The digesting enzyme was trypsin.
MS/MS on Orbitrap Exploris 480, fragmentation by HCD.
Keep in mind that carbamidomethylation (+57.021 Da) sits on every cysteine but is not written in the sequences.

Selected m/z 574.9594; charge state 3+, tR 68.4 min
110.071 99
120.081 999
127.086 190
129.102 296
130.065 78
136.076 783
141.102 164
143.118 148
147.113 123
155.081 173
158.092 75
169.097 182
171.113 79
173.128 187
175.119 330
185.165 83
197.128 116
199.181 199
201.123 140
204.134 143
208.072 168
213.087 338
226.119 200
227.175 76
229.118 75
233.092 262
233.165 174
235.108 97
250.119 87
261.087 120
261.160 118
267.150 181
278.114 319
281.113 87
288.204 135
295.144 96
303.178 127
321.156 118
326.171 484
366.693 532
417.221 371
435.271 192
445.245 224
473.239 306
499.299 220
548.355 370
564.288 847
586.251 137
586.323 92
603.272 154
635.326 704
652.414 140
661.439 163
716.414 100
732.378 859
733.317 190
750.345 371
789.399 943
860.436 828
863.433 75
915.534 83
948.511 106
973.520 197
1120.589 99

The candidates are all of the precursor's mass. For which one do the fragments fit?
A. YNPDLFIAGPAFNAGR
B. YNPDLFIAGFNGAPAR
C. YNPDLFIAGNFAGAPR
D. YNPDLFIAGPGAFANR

YNPDLFIAGPAFNAGR, option A. b and y ions matched: 15 for A, 11 for B, 11 for C and 12 for D.

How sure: 0.99
Peaks accounted for: 175.119: y(1), 303.178: y(3), 417.221: y(4), 564.288: y(5), 635.326: y(6), 732.378: y(7), 366.693: y(7)++, 789.399: y(8), 860.436: y(9), 973.520: y(10), 1120.589: y(11), 278.114: b(2), 603.272: b(5), 750.345: b(6), 863.433: b(7), 158.092: y(1)-NH3, 261.087: b(2)-NH3, 586.251: b(5)-NH3, 733.317: b(6)-NH3, 250.119: a(2), 127.086: internal-GP-CO, 141.102: internal-PA-CO, 155.081: internal-GP, 169.097: internal-PA, 201.123: internal-DL-CO, 213.087: internal-PD, 226.119: internal-AGP, 229.118: internal-DL, 233.165: internal-LF-CO, 261.160: internal-LF, 326.171: internal-PDL, 473.239: internal-PDLF, 586.323: internal-PDLFI, 120.081: Imm-F, 136.076: Imm-Y